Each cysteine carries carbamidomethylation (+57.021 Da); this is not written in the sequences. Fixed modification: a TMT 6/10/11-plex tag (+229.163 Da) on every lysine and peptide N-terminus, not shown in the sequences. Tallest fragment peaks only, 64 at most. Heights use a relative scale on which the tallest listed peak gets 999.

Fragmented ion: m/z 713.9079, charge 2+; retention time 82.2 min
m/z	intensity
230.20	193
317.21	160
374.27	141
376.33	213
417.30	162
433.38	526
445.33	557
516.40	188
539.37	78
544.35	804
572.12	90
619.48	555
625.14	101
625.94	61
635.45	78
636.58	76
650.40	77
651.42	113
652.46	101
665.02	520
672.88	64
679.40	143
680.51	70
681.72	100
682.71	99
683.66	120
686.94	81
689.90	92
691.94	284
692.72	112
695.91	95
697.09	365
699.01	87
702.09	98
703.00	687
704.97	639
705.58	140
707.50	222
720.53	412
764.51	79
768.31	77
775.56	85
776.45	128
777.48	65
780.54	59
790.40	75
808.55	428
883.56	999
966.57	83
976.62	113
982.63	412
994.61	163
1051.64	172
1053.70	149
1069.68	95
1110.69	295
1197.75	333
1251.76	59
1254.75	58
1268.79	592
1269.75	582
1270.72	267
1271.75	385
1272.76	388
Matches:
1. SGAVYTWGK (secure, 99%)
Calculated monoisotopic mass: 1425.8022 Da
Error: -0.7 ppm
Intensity explained: 51%
Source protein: E3 ubiquitin-protein ligase HERC2 (HERC2, O95714)
Organism: Homo sapiens
Precursor neutral mass: 1425.801 Da
Order not shown by the fragments: none
Fragment annotation: {"y5+": 883.56, "b4+": 544.35, "p-H2O++": 704.97, "b3+": 445.33, "y3+": 619.48, "y2+": 433.38, "b6+": 808.55, "y4+": 720.53, "y6+": 982.63, "y8+": 1110.69, "b5+": 707.50, "y1+": 376.33, "a4+": 516.40, "b8+": 1051.64, "b7+": 994.61, "a3+": 417.30, "b1+": 317.21, "y7+": 1053.70, "b2+": 374.27, "b7-H2O+": 976.62, "a7+": 966.57, "b6-H2O+": 790.40, "a6+": 780.54}

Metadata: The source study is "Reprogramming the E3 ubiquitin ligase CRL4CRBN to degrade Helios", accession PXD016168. The sample originates from Homo sapiens. Sample conditions: run type: fraction series; strain: Jurkat; material: cells; health: T-cell acute lymphoblastic leukemia cell line; time: 4 hours; tmt channels: vehicle (DMSO) x3, ALV1 1 µM, ALV2 1 µM; fraction: 12. Proteolytic enzyme: trypsin. The measurements used Orbitrap Fusion Lumos as the mass spectrometer and CID for fragmentation. Fragment tolerance: 0.5 m/z.